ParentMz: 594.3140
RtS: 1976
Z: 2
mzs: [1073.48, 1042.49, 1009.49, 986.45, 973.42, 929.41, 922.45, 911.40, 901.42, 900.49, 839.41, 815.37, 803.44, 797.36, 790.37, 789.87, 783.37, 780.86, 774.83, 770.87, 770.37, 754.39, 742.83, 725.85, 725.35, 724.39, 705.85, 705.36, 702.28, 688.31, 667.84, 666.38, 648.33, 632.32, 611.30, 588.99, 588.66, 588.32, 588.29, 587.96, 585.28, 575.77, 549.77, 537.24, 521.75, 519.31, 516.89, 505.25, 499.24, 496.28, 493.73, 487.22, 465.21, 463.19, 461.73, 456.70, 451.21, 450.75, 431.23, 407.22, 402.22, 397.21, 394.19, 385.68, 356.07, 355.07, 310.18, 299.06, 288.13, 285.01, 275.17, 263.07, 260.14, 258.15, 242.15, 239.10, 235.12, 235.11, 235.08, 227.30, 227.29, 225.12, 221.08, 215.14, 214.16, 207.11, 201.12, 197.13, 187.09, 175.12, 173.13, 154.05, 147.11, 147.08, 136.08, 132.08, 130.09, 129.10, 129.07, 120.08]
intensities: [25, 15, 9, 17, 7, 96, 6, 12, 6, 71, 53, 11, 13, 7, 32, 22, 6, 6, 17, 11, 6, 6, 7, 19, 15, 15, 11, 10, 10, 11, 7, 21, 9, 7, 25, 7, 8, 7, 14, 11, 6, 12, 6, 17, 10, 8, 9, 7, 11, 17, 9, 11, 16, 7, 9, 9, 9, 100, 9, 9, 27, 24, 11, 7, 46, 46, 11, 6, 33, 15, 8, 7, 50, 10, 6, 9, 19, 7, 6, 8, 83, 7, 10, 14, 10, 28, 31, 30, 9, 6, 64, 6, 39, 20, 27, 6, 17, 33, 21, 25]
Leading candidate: TWPHFTATVK
Confidence in the match: high
PTMs: none
Molecular formula: C57H82N14O14
Theoretical neutral mass: 1186.6135 Da
Error: -0.0 ppm
Explained intensity: 24%
Source protein: N-acetylmuramoyl-L-alanine amidase (PGLYRP2, Q96PD5)
Residues: 541-550
Organism: Homo sapiens
Measured neutral mass: 1186.613 Da
Peak annotations: 147.11 y1, 519.31 y5, 666.38 y6, 803.44 y7, 402.22 y7^2, 900.49 y8, 450.75 y8^2, 288.13 b2, 129.10 y1-H2O, 130.09 y1-NH3, 260.14 a2, 120.08 immonium F

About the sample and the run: The material is from Homo sapiens. Proteins were proteolysed with trypsin. Fragment spectra were generated by HCD and measured on Orbitrap Exploris 480.